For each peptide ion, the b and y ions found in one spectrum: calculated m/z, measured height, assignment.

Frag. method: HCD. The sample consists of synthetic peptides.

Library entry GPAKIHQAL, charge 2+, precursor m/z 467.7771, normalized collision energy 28
132.102 13 y1+
155.081 29 b2+
203.139 14 y2+
226.119 16 b3+
302.682 6 b6++
331.198 11 y3+
354.214 9 b4+
355.221 2 y6++
366.711 100 b7++
390.740 2 y7++
402.230 98 b8++
439.266 17 y8++
467.298 11 b5+
581.341 13 y5+
604.357 50 b6+
709.436 16 y6+
732.415 12 b7+
780.473 30 y7+
803.452 4 b8+

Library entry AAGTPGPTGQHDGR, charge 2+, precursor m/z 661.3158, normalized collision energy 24
143.081 2 b2+
200.103 2 b3+
232.140 7 y2+
301.151 22 b4+
455.225 2 b6+
484.226 2 y4+
511.244 100 y10++
561.768 5 y11++
590.279 10 y12++
625.797 2 y13++
653.325 2 b8+
669.306 3 y6+
867.407 5 y8+
924.428 5 y9+
975.464 1 b11+
1021.481 47 y10+
1090.491 5 b12+
1179.550 2 y12+

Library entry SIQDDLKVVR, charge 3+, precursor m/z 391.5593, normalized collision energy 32
175.119 54 y1+
201.123 19 b2+
251.179 11 y4++
274.187 36 y2+
307.721 30 y5++
365.235 14 y6++
373.256 100 y3+
422.748 16 y7++
486.777 14 y8++
501.351 80 y4+
614.435 27 y5+
729.462 27 y6+
844.489 20 y7+
972.547 1 y8+